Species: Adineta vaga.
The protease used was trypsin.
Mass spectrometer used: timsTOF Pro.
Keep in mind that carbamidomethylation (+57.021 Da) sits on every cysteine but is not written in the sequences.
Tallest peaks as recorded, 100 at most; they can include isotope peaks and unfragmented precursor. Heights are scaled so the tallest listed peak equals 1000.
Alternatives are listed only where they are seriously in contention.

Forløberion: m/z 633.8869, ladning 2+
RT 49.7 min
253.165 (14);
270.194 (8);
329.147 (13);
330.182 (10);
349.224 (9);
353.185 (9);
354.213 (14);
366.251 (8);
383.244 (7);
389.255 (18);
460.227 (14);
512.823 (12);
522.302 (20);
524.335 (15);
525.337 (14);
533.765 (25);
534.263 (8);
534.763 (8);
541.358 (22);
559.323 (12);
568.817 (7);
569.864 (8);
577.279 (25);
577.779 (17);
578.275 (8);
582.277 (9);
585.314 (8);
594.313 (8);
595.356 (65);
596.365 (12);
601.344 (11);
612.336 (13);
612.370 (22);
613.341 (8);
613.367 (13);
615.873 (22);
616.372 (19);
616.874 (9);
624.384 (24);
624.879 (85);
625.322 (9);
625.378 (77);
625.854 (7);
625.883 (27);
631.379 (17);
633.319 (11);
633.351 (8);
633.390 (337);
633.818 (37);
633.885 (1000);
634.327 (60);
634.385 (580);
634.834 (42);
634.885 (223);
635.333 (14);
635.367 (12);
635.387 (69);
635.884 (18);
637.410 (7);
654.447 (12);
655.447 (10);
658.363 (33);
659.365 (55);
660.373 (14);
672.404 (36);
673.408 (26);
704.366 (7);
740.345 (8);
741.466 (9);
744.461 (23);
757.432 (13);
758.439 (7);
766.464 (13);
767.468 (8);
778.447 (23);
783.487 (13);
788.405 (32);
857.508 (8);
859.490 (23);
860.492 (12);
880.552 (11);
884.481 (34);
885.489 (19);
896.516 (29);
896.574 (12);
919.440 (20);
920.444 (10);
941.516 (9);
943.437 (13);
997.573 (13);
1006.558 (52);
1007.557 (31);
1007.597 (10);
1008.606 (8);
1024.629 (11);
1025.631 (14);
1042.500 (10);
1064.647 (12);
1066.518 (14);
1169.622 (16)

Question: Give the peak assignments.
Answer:
  633.89 p++
  634.39 p++ 13C
  634.89 p++ 13C2
  624.88 p-H2O++
  625.38 p-H2O++ 13C
  635.39 p++ 13C3
  595.36 b5+
  672.40 y6+
  884.48 y8+
  896.52 b8+
  625.88 p-H2O++ 13C2
  673.41 y6+ 13C
  778.45 b7-NH3+
  885.49 y8+ 13C
  354.21 y3-NH3+
  253.17 b2-NH3+
  997.57 y9+
  559.32 y5+
  366.25 b3-NH3+
  270.19 b2+
  568.82 y10-NH3++

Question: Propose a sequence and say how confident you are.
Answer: {"LRLPDLSTPVR": "90%"}